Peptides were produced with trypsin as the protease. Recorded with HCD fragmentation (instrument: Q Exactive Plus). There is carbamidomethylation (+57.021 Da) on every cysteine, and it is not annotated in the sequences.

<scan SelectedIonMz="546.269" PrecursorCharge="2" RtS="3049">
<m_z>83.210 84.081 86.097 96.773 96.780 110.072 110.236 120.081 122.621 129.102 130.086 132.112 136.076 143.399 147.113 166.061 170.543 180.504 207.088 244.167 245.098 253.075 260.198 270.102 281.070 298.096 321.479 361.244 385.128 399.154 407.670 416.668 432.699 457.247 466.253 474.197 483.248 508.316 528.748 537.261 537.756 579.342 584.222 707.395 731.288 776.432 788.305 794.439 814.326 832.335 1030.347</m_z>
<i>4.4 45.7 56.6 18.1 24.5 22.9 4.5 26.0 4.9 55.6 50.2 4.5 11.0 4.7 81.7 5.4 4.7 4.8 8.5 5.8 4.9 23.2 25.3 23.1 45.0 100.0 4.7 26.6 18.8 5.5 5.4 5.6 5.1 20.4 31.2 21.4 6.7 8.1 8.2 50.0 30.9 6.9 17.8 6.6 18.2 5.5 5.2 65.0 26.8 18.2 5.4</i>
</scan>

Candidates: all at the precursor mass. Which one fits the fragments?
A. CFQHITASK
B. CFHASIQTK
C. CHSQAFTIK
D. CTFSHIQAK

C, peptide CHSQAFTIK. Totals of matched b and y ions: 2 for A, 2 for B, 14 for C and 2 for D.

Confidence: high
Peak annotations: 147.113: y1+ +K | 260.198: y2+ +I | 361.244: y3+ +T | 508.316: y4+ +F | 579.342: y5+ +A | 707.395: y6+ +Q | 794.439: y7+ +S | 466.253: y8++ +H | 298.096: b2+ +CH | 385.128: b3+ +S | 584.222: b5+ +QA | 731.288: b6+ +F | 832.335: b7+ +T | 416.668: b7++ | 129.102: y1-H2O+ | 130.086: y1-NH3+ | 776.432: y7-H2O+ | 457.247: y8-H2O++ | 814.326: b7-H2O+ | 407.670: b7-H2O++ | 270.102: a2+ | 537.261: precursor-H2O++ | 537.756: precursor-NH3++ | 84.081: imm. K-NH3 | 86.097: imm. L/I | 110.072: imm. H | 120.081: imm. F